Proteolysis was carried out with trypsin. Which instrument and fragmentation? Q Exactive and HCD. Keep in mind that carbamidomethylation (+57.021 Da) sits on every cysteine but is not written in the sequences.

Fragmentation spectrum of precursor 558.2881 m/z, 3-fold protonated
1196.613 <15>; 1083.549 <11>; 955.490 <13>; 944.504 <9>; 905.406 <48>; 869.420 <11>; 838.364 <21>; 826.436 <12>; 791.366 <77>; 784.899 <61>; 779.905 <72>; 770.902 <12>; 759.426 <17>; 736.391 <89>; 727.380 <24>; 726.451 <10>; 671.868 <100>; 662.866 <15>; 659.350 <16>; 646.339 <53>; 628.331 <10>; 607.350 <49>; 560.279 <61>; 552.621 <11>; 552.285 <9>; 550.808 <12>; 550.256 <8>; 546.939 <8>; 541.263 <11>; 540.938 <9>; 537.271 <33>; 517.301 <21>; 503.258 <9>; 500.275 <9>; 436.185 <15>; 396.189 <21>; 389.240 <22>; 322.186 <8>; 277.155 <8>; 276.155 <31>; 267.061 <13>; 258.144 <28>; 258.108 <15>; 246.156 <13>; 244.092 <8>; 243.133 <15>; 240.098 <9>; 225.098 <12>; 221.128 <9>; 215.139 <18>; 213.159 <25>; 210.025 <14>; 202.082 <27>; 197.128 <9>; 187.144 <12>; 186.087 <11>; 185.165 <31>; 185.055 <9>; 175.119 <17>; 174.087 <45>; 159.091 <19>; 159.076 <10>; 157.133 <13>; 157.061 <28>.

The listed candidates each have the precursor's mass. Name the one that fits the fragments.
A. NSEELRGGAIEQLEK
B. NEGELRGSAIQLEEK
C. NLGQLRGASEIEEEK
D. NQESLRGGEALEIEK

Answer: A, NSEELRGGAIEQLEK. Matched b and y ions: 12 for A, 5 for B, 2 for C and 3 for D.

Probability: 0.99
Annotation: a2 (174.09), b2-NH3 (185.06), internal GGA (186.09), b2 (202.08), internal EL-CO (215.14), internal EQ-H2O (240.10), internal EL (243.13), internal EQ (258.11), y2-H2O (258.14), y2 (276.16), y3 (389.24), y4-NH3 (500.28), y4 (517.30), y10++ (550.81), precursor-H2O+++ (552.29), precursor-H2O+++ 13C (552.62), y11++ (607.35), y5-H2O (628.33), y5 (646.34), y12-H2O++ (662.87), y12++ (671.87), y13-H2O++ (727.38), y13++ (736.39), y6 (759.43), y14-H2O++ (770.90), y14++ (779.91), y9 (944.50)